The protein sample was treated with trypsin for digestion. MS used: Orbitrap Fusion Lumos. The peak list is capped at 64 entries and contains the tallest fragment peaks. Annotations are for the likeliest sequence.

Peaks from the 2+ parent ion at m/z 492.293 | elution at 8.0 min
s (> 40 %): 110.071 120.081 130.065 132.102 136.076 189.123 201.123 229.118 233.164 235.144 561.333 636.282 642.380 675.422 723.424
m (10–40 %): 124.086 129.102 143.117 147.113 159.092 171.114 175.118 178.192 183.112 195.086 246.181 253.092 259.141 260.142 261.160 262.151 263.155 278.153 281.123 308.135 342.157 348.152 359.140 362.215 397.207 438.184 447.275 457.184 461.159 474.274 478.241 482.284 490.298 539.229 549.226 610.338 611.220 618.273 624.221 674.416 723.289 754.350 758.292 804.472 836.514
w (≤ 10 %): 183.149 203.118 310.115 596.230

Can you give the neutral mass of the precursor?
Multiplying (m/z − 1.00728) by 2 gives a neutral mass of 982.571 Da.

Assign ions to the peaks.
175.12 y1 +R, 482.28 y4 +HLG, 610.34 y5 +Q, 723.42 y6 +L, 362.22 y6++, 836.51 y7 +L, 261.16 b2 +FL, 233.16 a2, 110.07 H immonium, 120.08 F immonium

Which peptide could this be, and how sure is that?
FLLQHLGR, probability 99%